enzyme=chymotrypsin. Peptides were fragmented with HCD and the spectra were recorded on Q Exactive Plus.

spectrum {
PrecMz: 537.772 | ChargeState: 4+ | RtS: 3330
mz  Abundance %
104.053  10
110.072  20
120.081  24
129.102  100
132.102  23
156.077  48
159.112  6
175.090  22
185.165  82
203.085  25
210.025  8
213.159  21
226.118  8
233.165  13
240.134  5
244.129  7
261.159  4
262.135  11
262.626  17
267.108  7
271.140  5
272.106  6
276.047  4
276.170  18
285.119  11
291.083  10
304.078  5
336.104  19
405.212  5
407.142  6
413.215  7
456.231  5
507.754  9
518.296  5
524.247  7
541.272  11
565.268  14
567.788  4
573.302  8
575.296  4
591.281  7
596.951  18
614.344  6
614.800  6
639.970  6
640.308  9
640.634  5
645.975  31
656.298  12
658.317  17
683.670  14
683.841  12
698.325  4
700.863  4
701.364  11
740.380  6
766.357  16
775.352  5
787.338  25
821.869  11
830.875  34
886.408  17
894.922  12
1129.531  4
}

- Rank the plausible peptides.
  1) VLFKESESVDKVMDQKEH	confident, 99%

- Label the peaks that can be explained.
  104.053 imm(M), 110.072 imm(H), 120.081 imm(F), 156.077 y_1, 185.165 a_2, 213.159 b_2, 233.165 LF-28 internal, 244.129 DK internal, 261.159 LF internal, 262.135 y_4-18^2, 262.626 y_4-17^2, 267.108 y_2-18, 271.140 y_4^2, 276.170 FK internal, 285.119 y_2, 405.212 FKE internal, 413.215 y_3, 507.754 y_8^2, 518.296 LFKE internal, 524.247 y_4-17, 541.272 y_4, 565.268 y_9^2, 567.788 b_10^2, 596.951 y_15^3, 614.800 y_10^2, 645.975 y_16^3, 656.298 y_5, 658.317 y_11^2, 683.670 y_17^3, 766.357 y_13^2, 787.338 y_6, 821.869 y_14-18^2, 830.875 y_14^2, 886.408 y_7, 894.922 y_15^2, 1129.531 y_9

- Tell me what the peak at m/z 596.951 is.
  The peak at m/z 596.951 is assigned to y_15^3, which represents the last 15 residues (KESESVDKVMDQKEH), charge 3+.